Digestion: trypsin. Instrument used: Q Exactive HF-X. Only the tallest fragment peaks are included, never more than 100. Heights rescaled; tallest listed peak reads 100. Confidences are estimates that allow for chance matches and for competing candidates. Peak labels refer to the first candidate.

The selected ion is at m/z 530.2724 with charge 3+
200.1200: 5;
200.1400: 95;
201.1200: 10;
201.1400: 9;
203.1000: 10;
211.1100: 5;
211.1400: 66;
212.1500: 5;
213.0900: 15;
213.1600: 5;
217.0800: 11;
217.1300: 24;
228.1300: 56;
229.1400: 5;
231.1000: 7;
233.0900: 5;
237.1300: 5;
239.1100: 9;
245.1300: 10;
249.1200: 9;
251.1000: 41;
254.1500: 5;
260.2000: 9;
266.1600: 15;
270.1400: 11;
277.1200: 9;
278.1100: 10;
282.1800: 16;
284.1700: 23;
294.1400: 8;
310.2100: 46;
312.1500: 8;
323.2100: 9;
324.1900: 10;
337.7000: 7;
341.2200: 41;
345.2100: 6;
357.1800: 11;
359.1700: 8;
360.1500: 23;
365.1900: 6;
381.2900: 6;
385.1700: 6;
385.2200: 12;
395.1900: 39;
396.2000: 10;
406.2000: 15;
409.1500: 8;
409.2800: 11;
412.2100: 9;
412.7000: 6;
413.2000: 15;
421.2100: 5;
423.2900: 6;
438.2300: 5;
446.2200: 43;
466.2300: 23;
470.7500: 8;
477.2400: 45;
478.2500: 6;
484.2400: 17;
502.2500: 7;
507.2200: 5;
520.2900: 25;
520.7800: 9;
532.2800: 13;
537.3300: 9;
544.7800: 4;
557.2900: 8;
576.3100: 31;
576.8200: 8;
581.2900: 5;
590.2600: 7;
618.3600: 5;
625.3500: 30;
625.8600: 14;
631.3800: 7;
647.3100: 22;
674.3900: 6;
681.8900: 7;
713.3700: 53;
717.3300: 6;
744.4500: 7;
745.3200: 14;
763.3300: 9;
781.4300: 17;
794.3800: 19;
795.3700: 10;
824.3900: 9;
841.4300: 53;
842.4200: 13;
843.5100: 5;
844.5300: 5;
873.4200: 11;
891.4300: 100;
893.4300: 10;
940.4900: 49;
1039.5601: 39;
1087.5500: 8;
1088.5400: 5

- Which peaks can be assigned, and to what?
  203.1000 a2 | 213.0900 b2-18 | 231.1000 b2 | 266.1600 y2-18 | 284.1700 y2 | 312.1500 b3-18 | 385.2200 y3 | 413.2000 b4-18 | 446.2200 y7^2 | 484.2400 b5-18 | 502.2500 b5 | 507.2200 int(PFDF) | 532.2800 y4 | 581.2900 b6-18 | 647.3100 y5 | 794.3800 y6 | 873.4200 y7-18 | 891.4300 y7 | 1087.5500 y9

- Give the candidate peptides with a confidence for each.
  ETVTAPVPFDFTHK
Confidence in the match: near certain
Close rivals: n/a

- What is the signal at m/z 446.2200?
  The peak at m/z 446.2200 belongs to y7^2, i.e. the last 7 residues (PFDFTHK), charge 2+.